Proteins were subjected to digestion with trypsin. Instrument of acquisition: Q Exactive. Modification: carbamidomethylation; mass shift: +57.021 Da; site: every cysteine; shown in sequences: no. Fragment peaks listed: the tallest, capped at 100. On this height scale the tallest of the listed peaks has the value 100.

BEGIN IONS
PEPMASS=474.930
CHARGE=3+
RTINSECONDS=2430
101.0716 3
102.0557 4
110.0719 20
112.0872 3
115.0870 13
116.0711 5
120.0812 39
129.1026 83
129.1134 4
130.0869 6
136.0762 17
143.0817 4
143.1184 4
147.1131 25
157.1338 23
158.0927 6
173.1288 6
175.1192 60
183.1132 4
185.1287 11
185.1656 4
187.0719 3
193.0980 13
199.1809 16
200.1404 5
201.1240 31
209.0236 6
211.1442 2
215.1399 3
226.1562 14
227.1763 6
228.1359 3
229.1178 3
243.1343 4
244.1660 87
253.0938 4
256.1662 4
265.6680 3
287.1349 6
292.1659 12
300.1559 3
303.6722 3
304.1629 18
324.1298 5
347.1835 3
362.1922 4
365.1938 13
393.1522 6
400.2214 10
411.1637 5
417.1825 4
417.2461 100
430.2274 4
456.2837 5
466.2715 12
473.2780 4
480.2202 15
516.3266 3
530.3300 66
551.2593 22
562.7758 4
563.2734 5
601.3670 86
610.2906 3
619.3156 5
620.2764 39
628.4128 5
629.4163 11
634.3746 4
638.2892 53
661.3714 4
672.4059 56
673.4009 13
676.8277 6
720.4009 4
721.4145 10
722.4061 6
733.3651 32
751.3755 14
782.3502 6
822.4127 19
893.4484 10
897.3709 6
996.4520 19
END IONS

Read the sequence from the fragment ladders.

The precursor ion at m/z 474.930 carries charge 3+, so its neutral mass is 1421.768 Da.

y ladder (C-terminus first), start = water + proton (19.018):
y1 175.1192: +156.1014 = R
y2 304.1629: +129.0437 = E
y3 417.2461: +113.0832 = L/I
y4 530.3300: +113.0839 = L/I
y5 601.3670: +71.0370 = A
y6 672.4059: +71.0389 = A
Remaining mass between the last y ion and MH+: 750.37 = a stretch that the mass alone does not identify

b ladder from the N-terminus, baseline proton = 1.007:
b2 228.1359: +227.1286 = perhaps A + R, or L/I + N, or Q + V (order unknown)
b3 365.1938: +137.0579 = H
b4 480.2202: +115.0264 = D
b5 551.2593: +71.0391 = A
b6 638.2892: +87.0299 = S
b7 751.3755: +113.0863 = L/I
b8 822.4127: +71.0372 = A
b9 893.4484: +71.0357 = A

The steps fix (227.1286 Da)HDASLAALLER, where a mass stands for residues that they leave open. Each L may be isoleucine.

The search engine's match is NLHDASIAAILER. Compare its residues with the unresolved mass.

NL weighs 227.127, for the gap of 227.1286.
The peptide's calculated mass is 1421.763 Da.

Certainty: confident
Peak identities: 102.0557 = immonium E; 110.0719 = immonium H; 112.0872 = immonium R-NH3; 115.0870 = internal AA-CO; 129.1134 = immonium R; 143.0817 = internal AA; 157.1338 = internal IA-CO; 158.0927 = y1-NH3; 173.1288 = internal SI-CO; 175.1192 = y1; 183.1132 = internal SI-H2O; 185.1287 = internal IA; 187.0719 = internal DA; 199.1809 = internal IL-CO; 200.1404 = a2; 201.1240 = internal SI; 215.1399 = internal LE-CO; 227.1763 = internal IL; 228.1359 = b2; 243.1343 = internal LE; 253.0938 = internal HD; 256.1662 = internal IAA; 265.6680 = y4++; 287.1349 = y2-NH3; 304.1629 = y2; 324.1298 = internal HDA; 347.1835 = b3-H2O; 365.1938 = b3; 400.2214 = y3-NH3; 411.1637 = internal HDAS; 417.2461 = y3; 480.2202 = b4; 530.3300 = y4; 551.2593 = b5; 601.3670 = y5; 620.2764 = b6-H2O; 638.2892 = b6; 672.4059 = y6; 733.3651 = b7-H2O; 751.3755 = b7; 822.4127 = b8; 893.4484 = b9